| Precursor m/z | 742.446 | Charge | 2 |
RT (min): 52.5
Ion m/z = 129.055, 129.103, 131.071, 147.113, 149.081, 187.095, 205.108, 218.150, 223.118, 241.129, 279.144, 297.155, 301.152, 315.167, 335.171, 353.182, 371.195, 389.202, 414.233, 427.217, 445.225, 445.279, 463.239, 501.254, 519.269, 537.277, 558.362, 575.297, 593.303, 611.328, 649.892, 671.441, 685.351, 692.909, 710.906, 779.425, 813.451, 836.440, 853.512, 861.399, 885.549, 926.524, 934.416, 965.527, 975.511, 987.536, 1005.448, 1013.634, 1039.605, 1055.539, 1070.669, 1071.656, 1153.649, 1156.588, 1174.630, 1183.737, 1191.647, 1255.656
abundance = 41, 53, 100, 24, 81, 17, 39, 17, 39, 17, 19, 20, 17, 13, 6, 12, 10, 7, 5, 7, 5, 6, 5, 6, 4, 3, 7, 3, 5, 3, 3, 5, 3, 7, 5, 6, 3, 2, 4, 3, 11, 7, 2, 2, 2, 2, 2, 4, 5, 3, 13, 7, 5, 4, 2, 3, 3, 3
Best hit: VSNLGKDVIINIAK
Match confidence: 0.99
Elemental formula: C66H118N18O20; Cleavages seen: 11 of 13; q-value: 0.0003; Stretches of unproven order: S2-N3, D7-V8
Peak identities:
- y1-H2O+, 129.103
- y1+, 147.113
- y2+, 218.150
- b3+, 301.152
- b4+, 414.233
- y4+, 445.279
- y5+, 558.362
- y6+, 671.441
- y13++, 692.909
- b8+, 813.451
- y8+, 885.549
- b9+, 926.524
- y9+, 1013.634
- b10+, 1039.605
- y10+, 1070.669
- b11+, 1153.649
- y11+, 1183.737

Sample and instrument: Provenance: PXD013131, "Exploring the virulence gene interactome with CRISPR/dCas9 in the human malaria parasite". Derived from Plasmodium falciparum 3D7. Sample details: strain: 3D7. Enzyme: trypsin. Instrument and fragmentation method: Q Exactive HF-X, HCD.